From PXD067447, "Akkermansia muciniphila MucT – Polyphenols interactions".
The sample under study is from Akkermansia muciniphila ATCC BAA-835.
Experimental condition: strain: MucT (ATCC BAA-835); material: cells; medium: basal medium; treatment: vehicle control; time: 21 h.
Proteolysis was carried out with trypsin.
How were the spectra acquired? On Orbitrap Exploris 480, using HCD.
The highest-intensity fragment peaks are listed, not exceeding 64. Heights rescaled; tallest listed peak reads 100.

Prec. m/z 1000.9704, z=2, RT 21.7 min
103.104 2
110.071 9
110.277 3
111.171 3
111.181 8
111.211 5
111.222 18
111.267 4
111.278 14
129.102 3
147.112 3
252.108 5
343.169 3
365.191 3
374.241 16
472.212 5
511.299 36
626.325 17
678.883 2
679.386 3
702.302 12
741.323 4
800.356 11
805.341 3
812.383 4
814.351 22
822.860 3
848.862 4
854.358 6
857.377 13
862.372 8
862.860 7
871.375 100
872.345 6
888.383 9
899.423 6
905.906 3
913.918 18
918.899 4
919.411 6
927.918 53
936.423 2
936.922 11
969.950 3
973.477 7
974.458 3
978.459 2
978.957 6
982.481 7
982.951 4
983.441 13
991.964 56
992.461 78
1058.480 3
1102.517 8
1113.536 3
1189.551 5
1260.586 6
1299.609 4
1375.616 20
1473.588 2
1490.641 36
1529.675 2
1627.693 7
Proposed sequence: RGEETEWITSADDHNIK, probability 99%
Elemental formula: C84H129N25O32; Precursor error: +1.3 ppm; Backbone bonds with an ion: 12 of 16; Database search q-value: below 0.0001; Observed mass: 1999.926 Da
Interpreted peaks:
103.104 2 "n/a"
110.071 9 "imm(H)"
110.277 3 "n/a"
111.171 3 "n/a"
111.181 8 "n/a"
111.211 5 "n/a"
111.222 18 "n/a"
111.267 4 "n/a"
111.278 14 "n/a"
129.102 3 "y1-H2O"
147.112 3 "y1"
252.108 5 "int HN"
343.169 3 "b3"
365.191 3 "int HNI"
374.241 16 "y3"
472.212 5 "b4"
511.299 36 "y4"
626.325 17 "y5"
678.883 2 "n/a"
679.386 3 "n/a"
702.302 12 "b6"
741.323 4 "n/a"
800.356 11 "n/a"
805.341 3 "b14-H2O 2+"
812.383 4 "y7"
814.351 22 "b14 2+"
822.860 3 "n/a"
848.862 4 "n/a"
854.358 6 "n/a"
857.377 13 "n/a"
862.372 8 "b15-H2O 2+"
862.860 7 "b15-NH3 2+"
871.375 100 "b15 2+"
872.345 6 "n/a"
888.383 9 "b7"
899.423 6 "y8"
905.906 3 "n/a"
913.918 18 "y16-H2O 2+"
918.899 4 "b16-H2O 2+"
919.411 6 "b16-NH3 2+"
927.918 53 "b16 2+"
936.423 2 "n/a"
936.922 11 "n/a"
969.950 3 "n/a"
973.477 7 "n/a"
974.458 3 "n/a"
978.459 2 "n/a"
978.957 6 "n/a"
982.481 7 "n/a"
982.951 4 "n/a"
983.441 13 "b8-H2O"
991.964 56 "prec-H2O 2+"
992.461 78 "prec-NH3 2+"
1058.480 3 "n/a"
1102.517 8 "b9"
1113.536 3 "y10"
1189.551 5 "b10"
1260.586 6 "b11"
1299.609 4 "n/a"
1375.616 20 "b12"
1473.588 2 "b13-NH3"
1490.641 36 "b13"
1529.675 2 "n/a"
1627.693 7 "b14"